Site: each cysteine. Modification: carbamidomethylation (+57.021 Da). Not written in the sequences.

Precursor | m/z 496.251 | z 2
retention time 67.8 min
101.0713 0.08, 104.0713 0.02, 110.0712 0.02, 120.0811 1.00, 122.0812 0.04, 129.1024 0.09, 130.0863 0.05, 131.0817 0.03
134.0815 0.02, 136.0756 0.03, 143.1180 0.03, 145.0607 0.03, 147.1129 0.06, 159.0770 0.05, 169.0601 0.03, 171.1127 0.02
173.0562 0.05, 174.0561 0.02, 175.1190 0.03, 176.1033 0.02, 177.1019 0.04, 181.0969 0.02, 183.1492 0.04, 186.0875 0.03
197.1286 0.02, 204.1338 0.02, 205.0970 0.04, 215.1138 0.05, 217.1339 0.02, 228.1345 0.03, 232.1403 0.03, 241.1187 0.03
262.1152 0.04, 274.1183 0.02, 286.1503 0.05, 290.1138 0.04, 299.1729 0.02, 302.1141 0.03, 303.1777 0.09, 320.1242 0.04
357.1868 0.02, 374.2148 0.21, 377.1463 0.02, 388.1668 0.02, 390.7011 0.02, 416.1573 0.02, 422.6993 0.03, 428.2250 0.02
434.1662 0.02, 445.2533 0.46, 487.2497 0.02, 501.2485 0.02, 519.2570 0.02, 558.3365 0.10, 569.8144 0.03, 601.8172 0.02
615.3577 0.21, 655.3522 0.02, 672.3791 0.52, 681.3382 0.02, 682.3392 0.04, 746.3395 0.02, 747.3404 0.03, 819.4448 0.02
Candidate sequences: unknown
Measured neutral mass: 990.487 Da

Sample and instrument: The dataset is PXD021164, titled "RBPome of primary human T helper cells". Sample origin: Homo sapiens. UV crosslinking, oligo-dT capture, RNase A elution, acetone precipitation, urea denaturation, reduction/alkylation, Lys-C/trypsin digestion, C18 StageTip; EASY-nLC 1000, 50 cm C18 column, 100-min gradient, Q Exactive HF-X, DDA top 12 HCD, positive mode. Sample details: material: CD4+ T helper cells (TH0 culture); treatment: UV crosslinking; extract: oligo-dT RNA interactome capture eluate, RNase treated. The protease here was trypsin. Method used for fragmentation: HCD.